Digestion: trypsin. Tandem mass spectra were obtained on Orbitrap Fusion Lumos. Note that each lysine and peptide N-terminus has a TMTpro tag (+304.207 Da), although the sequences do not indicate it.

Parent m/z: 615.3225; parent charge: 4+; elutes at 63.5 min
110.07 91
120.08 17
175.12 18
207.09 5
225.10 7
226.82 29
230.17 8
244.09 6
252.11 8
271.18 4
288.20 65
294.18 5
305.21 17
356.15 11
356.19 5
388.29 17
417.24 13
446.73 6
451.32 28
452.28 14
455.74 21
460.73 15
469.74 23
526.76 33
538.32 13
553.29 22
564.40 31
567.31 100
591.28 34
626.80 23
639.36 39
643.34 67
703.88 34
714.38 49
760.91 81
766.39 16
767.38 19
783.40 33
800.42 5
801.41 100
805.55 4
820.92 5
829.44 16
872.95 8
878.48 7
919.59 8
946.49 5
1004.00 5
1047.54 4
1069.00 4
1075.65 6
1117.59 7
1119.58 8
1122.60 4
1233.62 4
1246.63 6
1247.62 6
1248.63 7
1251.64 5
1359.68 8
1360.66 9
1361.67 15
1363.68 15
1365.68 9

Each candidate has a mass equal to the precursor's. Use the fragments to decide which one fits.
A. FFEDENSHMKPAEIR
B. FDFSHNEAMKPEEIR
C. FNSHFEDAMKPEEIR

Choose B, FDFSHNEAMKPEEIR. Number of matched b and y ions: 5 for A, 22 for B and 11 for C.

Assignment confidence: high
What each peak is: 110.07 H immonium | 120.08 F immonium | 175.12 y1+ | 207.09 int(SH-H2O) | 225.10 int(SH) | 244.09 int(NE) | 252.11 int(HN) | 271.18 y2-NH3+ | 288.20 y2+ | 305.21 cleaved tag | 356.15 int(PEE) | 417.24 y3+ | 452.28 b1+ | 460.73 b5-H2O++ | 469.74 b5++ | 526.76 b6++ | 538.32 y6++ | 553.29 y11+++ | 567.31 b2+ | 591.28 b7++ | 626.80 b8++ | 639.36 y8++ | 643.34 y5+ | 703.88 y9++ | 714.38 b3+ | 760.91 y10++ | 783.40 b4-H2O+ | 801.41 b4+ | 820.92 y11-NH3++ | 829.44 y11++ | 872.95 y12++ | 946.49 y13++ | 1004.00 y14++ | 1075.65 y6+